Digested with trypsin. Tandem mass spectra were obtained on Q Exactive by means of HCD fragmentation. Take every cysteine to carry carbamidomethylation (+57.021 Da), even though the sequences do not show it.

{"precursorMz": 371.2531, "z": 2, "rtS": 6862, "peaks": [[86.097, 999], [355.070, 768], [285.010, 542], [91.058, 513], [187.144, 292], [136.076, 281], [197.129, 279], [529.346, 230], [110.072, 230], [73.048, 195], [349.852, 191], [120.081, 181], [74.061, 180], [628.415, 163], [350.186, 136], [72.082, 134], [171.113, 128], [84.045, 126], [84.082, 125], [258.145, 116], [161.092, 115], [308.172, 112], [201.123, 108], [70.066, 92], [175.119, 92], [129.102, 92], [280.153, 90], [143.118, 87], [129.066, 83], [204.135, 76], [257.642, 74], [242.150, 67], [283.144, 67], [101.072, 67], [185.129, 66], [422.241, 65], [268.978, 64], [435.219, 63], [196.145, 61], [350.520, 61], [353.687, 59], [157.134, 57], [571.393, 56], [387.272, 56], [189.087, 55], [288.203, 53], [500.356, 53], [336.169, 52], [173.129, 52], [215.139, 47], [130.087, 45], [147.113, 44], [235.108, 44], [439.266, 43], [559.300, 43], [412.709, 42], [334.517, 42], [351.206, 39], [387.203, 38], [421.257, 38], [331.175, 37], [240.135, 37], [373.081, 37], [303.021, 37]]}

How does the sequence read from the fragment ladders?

The precursor is at m/z 371.2531, its charge is 2+, and its neutral mass is 740.492 Da.

Reading the y ions from the C-terminus, with water plus a proton (19.018) as the start:
y1 175.119: +156.101 = R
y2 288.203: +113.084 = L/I
y3 387.272: +99.069 = V
y4 500.356: +113.084 = L/I
y5 571.393: +71.037 = A
y6 628.415: +57.022 = G
Gap between the last y ion and the whole peptide (MH+): 113.08 = L/I

Series: b; read from: N-terminus; start: a proton (1.007):
b2 171.113: +170.106 = a gap consistent with A + V, or G + L/I
b3 242.150: +71.037 = A

Matched to LGALVLR, 740.491 Da calc. The masses do not tell L from I, so that choice is not read from the ladders.

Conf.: 99%
Peak annotations:
72.082 → Imm-V
86.097 → Imm-L/I
143.118 → a_2
171.113 → b_2
175.119 → y_1
242.150 → b_3
288.203 → y_2
387.272 → y_3
500.356 → y_4
571.393 → y_5
628.415 → y_6